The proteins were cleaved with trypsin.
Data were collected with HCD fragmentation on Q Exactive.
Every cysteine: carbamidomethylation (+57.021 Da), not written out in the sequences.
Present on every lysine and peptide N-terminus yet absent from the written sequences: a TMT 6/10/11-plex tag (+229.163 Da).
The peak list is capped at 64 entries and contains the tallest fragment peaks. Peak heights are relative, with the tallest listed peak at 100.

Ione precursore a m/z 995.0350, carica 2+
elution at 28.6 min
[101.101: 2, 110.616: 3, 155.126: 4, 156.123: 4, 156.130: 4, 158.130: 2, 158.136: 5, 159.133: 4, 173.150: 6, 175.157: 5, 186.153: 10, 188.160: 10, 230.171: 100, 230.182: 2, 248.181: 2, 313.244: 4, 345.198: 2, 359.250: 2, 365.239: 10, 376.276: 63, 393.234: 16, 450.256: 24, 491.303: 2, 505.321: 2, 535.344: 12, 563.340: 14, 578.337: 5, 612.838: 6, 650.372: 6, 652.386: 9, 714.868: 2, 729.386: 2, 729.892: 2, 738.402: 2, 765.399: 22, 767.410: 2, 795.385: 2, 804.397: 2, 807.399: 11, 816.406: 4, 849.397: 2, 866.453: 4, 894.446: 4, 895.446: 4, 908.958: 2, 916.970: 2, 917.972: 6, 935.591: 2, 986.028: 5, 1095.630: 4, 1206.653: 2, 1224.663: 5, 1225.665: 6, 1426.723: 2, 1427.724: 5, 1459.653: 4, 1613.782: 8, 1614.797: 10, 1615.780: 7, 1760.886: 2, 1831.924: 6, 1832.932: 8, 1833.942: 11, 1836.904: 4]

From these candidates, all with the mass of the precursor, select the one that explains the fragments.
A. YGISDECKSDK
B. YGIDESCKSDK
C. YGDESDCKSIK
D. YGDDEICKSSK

The answer is YGISDECKSDK, option A. Ion types: b and y; matched: 16 for A, 12 for B, 5 for C and 5 for D.

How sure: very strong, 99%
Peak annotations:
y1: 376.276
y2: 491.303
y3: 578.337
y4: 935.591
y5: 1095.630
y6: 1224.663
y6++: 612.838
y8: 1426.723
b1: 393.234
b2: 450.256
b3: 563.340
b4: 650.372
b5: 765.399
b6: 894.446
b10: 1613.782
b10++: 807.399
y1-NH3: 359.250
y6-H2O: 1206.653
a1: 365.239
a3: 535.344
precursor-H2O++: 986.028
cleaved tag: 230.171
b6 M+1: 895.446
y6 M+1: 1225.665
b10 M+1: 1614.797